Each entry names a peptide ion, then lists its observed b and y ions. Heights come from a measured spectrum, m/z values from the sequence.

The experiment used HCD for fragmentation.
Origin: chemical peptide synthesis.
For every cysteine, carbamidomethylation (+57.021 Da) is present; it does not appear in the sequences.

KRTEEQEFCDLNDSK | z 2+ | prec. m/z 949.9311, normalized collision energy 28
234.145		569 = y2;
349.172		240 = y3;
463.215		300 = y4;
515.294		70 = b4;
576.299		450 = y5;
644.336		140 = b5;
662.285		230 = b10^2+;
691.326		140 = y6;
718.827		150 = b11^2+;
772.395		150 = b6;
775.849		110 = b12^2+;
833.362		999 = b13^2+;
851.356		60 = y7;
876.878		270 = b14^2+;
885.884		360 = y14^2+;
901.437		260 = b7;
998.425		140 = y8;
1048.506		200 = b8;
1127.467		60 = y9;
1255.526		60 = y10;
1323.563		819 = b10;
1436.647		210 = b11;
1550.690		200 = b12;
1665.717		410 = b13;
1752.749		40 = b14

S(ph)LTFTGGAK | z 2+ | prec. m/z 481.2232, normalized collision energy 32
147.113		519 = y1;
218.150		140 = y2;
275.171		130 = y3;
281.090		80 = b2;
290.658		10 = y6^2+;
332.193		380 = y4;
341.182		20 = y7^2+;
382.137		40 = b3;
433.241		999 = y5;
580.309		549 = y6;
630.253		20 = b5;
681.357		519 = y7;
794.441		10 = y8

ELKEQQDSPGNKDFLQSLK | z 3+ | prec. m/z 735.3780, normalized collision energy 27
147.113		200 = y1;
260.197		67 = y2;
347.229		133 = y3;
500.271		133 = b4;
623.843		533 = y11^2+;
667.359		999 = y12^2+;
724.873		200 = y13^2+;
788.902		133 = y14^2+;
850.467		200 = y7;
852.931		266 = y15^2+;
871.416		200 = b7;
917.453		599 = y16^2+;
981.500		333 = y17^2+;
1246.679		67 = y11

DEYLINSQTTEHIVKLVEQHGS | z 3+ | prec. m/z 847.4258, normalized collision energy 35
245.077		929 = b2;
300.130		330 = y3;
408.140		999 = b3;
428.189		90 = y4;
521.224		280 = b4;
557.231		120 = y5;
623.849		50 = y11^2+;
634.308		30 = b5;
656.300		100 = y6;
688.370		20 = y12^2+;
738.894		40 = y13^2+;
769.384		100 = y7;
789.418		90 = y14^2+;
853.447		50 = y15^2+;
896.963		180 = y16^2+;
897.479		230 = y8;
953.984		430 = y17^2+;
996.547		100 = y9;
1010.527		370 = y18^2+;
1067.069		120 = y19^2+;
1109.631		50 = y10;
1148.600		40 = y20^2+;
1246.690		40 = y11

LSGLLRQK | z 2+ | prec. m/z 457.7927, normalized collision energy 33
147.113		170 = y1;
201.123		190 = b2;
258.145		160 = b3;
272.682		20 = y4^2+;
275.171		30 = y2;
329.224		50 = y5^2+;
357.735		230 = y6^2+;
371.229		40 = b4;
401.251		549 = y7^2+;
431.272		150 = y3;
544.357		390 = y4;
640.414		60 = b6;
657.441		100 = y5;
714.462		809 = y6;
768.473		50 = b7;
801.494		999 = y7

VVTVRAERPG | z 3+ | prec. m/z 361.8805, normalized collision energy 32
173.092		130 = y2;
199.144		40 = b2;
329.193		30 = y3;
343.191		20 = y6^2+;
392.725		60 = y7^2+;
443.249		999 = y8^2+;
458.236		20 = y4;
492.783		739 = y9^2+;
529.273		100 = y5

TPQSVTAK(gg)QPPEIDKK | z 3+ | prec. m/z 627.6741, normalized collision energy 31
147.113		70 = y1;
199.108		70 = b2;
275.208		150 = y2;
327.166		20 = b3;
365.211		30 = y6^2+;
390.235		30 = y3;
413.737		360 = y7^2+;
464.248		60 = b8^2+;
503.319		30 = y4;
513.267		90 = b5;
528.278		60 = b9^2+;
576.804		20 = b10^2+;
598.835		30 = y9^2+;
614.314		60 = b6;
632.361		30 = y5;
634.354		30 = y10^2+;
684.878		50 = y11^2+;
685.352		110 = b7;
729.414		230 = y6;
734.412		30 = y12^2+;
777.928		100 = y13^2+;
826.467		999 = y7;
841.957		60 = y14^2+;
890.484		30 = y15^2+;
927.489		50 = b8;
954.525		50 = y8;
1055.548		80 = b9

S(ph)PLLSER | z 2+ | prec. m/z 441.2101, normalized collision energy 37
175.119		250 = y1;
304.162		40 = y2;
357.711		30 = y6^2+;
378.142		40 = b3;
391.194		310 = y3;
504.278		999 = y4;
617.362		330 = y5;
714.414		50 = y6

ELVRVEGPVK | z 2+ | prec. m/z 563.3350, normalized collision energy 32
147.113		799 = y1;
243.134		110 = b2;
246.181		30 = y2;
343.234		100 = y3;
392.222		70 = b7^2+;
400.255		410 = y4;
440.748		70 = b8^2+;
442.272		40 = y8^2+;
498.303		80 = b4;
498.814		150 = y9^2+;
529.298		70 = y5;
597.372		60 = b5;
628.366		70 = y6;
726.414		390 = b6;
783.436		999 = b7;
880.489		40 = b8;
883.536		100 = y8;
979.557		589 = b9

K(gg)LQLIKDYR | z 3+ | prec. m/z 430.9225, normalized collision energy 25
175.119		20 = y1;
291.156		100 = y4^2+;
338.182		999 = y2;
347.698		60 = y5^2+;
356.229		40 = b2;
404.240		110 = y6^2+;
453.209		180 = y3;
468.269		270 = y7^2+;
477.293		180 = b7^2+;
484.288		70 = b3;
524.811		300 = y8^2+;
581.304		360 = y4;
597.372		120 = b4;
694.388		90 = y5;
710.456		50 = b5;
807.472		70 = y6;
935.531		40 = y7;
1048.615		20 = y8